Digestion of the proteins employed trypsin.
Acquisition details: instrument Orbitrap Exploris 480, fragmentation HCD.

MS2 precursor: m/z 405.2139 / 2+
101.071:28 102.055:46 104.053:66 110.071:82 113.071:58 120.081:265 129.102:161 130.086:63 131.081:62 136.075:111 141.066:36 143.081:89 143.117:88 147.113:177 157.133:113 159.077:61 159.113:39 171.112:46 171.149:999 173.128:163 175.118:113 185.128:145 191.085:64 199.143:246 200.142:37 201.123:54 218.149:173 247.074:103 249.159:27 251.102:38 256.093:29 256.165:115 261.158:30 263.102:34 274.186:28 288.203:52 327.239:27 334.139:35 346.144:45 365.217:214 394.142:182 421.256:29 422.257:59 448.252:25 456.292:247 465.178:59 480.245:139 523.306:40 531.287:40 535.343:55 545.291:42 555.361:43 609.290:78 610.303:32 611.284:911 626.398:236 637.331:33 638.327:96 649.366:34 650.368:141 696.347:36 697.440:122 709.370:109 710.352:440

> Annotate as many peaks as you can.
147.113: y1
218.149: y2
365.217: y3
480.245: y4
611.284: y5
710.352: y6
199.143: b2
129.102: y1-H2O
130.086: y1-NH3
201.123: y2-NH3
171.149: a2
247.074: internal MD
263.102: internal DF
334.139: internal DFA
346.144: internal VMD
394.142: internal MDF
465.178: internal MDFA
104.053: imm. M
120.081: imm. F

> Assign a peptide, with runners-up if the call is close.
VVMDFAK
Conf.: 99%

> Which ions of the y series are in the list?
y1, y2, y3, y4, y5 and y6.